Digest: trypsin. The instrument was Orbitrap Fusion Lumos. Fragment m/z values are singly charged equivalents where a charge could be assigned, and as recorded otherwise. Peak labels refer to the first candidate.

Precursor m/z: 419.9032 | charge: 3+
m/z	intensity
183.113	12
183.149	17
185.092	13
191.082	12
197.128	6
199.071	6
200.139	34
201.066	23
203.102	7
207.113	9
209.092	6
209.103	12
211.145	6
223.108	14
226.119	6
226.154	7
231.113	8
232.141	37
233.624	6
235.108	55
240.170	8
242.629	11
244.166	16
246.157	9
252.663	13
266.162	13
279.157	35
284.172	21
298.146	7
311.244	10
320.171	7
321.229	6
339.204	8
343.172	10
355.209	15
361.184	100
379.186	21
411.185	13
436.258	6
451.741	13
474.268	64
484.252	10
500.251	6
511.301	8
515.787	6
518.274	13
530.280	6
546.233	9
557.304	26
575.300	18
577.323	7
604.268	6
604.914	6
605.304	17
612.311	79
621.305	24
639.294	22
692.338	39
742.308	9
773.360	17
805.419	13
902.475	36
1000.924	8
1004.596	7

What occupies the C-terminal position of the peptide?
Lysine, K.

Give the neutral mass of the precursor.
Neutral mass = 3 × (m/z − 1.00728) = 1256.688 Da.

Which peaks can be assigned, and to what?
y2 +HK (284.172), y3 +A (355.209), y4 +Y (518.274), y5 +S (605.304), y6 +S (692.338), y7 +I (805.419), y8 +P (902.475), y8^2 (451.741), y9^2 +K (515.787), y2-H2O (266.162), b3-NH3 (339.204), b4-NH3 (436.258), a2 (200.139)

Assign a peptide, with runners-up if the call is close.
NIKPISSYAHK (99%)

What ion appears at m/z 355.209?
The annotation at m/z 355.209 is y3, which stands for the last 3 residues (AHK), charge 1+.

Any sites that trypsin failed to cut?
Zero missed sites.

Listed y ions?
y2, y3, y4, y5, y6, y7, y8 and y9.